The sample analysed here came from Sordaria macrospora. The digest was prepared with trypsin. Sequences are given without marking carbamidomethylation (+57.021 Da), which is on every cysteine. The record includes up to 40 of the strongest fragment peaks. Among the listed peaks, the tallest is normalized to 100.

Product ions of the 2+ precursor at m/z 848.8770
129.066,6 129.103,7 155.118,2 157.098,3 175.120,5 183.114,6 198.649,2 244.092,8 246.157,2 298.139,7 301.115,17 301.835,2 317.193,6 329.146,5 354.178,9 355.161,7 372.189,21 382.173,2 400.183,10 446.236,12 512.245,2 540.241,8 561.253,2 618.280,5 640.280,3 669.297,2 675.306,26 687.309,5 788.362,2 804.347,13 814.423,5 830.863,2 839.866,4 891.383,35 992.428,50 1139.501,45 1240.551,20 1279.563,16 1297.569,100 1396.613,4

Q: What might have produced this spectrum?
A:
1. GADGVGTFTSEGGDEAAR 99%

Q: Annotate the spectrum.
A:
175.120  y1
246.157  y2
317.193  y3
446.236  y4
618.280  y6
675.306  y7
804.347  y8
891.383  y9
992.428  y10
1139.501  y11
1240.551  y12
1297.569  y13
129.066  b2
244.092  b3
301.115  b4
400.183  b5
1279.563  y13-H2O
640.280  y13-H2O++
382.173  b5-H2O
540.241  b7-H2O
687.309  b8-H2O
788.362  b9-H2O
372.189  a5
839.866  precursor-H2O++
129.103  internal GV-CO
157.098  internal GV
329.146  internal DGVG

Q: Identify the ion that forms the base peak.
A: That's y13 at m/z 1297.569, in other words the last 13 residues (GTFTSEGGDEAAR), charge 1+.

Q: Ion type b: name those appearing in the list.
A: b2, b3, b4 and b5.